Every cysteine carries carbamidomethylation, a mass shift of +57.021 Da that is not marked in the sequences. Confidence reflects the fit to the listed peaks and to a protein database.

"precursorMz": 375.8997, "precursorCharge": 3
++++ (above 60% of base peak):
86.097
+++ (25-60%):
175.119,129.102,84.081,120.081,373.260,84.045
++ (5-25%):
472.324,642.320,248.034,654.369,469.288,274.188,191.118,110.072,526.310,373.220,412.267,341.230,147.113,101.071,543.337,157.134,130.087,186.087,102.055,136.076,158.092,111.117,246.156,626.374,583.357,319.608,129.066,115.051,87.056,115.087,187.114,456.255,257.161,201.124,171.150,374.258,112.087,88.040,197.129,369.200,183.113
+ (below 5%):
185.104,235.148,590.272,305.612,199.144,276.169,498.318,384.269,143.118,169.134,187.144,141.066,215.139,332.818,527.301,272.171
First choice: RAIAGGQVVVR
Reliability: firm, 99%
PTMs: none; Elemental formula: C48H88N18O13; Calculated monoisotopic mass: 1124.6778 Da; Explained intensity: 53%; Bonds covered: 8 of 10; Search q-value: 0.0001; Precursor neutral mass: 1124.677 Da
Peak assignments:
ion	m/z
immonium L/I	86.097
y1	175.119
y3	373.260
immonium Q-NH3	84.045
y4	472.324
b7	654.369
b5	469.288
y2	274.188
b6	526.310
b4	412.267
b3	341.230
immonium Q	101.071
int(GQ)	186.087
y1-NH3	158.092
a7	626.374
y5-NH3	583.357
int(AG)	129.066
int(GG)	115.051
int(GG-CO)	87.056
y2-NH3	257.161
int(VV-CO)	171.150
immonium R-NH3	112.087
b5^2	235.148
int(VV)	199.144
a6	498.318
a4	384.269

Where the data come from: The sample was obtained from Moorella thermoacetica ATCC 39073. Sample details: strain: ATCC 39073; material: spores; treatment: sporulation at 55 °C; medium: meat liver agar; extract: total spore protein extract. Digestion was done with trypsin. The mass spectrometer used was Exactive Plus, with HCD as the fragmentation method.